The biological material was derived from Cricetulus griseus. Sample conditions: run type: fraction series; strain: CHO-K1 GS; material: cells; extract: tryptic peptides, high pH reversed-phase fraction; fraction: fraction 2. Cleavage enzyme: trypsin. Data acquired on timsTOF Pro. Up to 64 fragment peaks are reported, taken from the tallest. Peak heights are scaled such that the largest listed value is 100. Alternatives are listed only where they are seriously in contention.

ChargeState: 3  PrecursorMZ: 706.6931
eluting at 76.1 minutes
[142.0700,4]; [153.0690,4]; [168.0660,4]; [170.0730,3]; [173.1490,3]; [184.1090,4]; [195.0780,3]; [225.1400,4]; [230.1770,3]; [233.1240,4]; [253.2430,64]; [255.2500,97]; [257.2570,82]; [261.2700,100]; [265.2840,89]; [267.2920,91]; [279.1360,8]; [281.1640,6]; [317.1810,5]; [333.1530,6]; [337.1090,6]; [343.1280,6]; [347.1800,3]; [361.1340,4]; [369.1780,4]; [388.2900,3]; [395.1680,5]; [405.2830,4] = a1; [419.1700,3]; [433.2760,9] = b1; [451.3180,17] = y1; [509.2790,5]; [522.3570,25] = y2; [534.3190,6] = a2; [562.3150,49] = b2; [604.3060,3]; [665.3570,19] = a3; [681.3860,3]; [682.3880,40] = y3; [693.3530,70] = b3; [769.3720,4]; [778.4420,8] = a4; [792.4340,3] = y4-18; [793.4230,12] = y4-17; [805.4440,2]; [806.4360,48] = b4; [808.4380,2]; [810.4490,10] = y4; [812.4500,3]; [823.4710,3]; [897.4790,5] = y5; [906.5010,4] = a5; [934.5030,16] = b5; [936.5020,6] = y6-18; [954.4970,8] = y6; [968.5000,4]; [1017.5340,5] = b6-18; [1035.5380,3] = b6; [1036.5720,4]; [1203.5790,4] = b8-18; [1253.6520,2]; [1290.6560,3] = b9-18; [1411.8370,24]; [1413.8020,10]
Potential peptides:
  (tmtpro)-QEMLQTEGSQC(cam)AK(tmtpro) (prob. 90%)
PTMs: a TMTpro tag on the N-terminus, carbamidomethylation on C11 and a TMTpro tag on K13 | Molecular formula: C75[13C]14H150N20[15N]4O30S2 | Theoretical neutral mass: 2117.0742 Da | Explained intensity: 35% | Bonds covered: 12 of 12 | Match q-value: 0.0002 | Observed mass: 2117.057 Da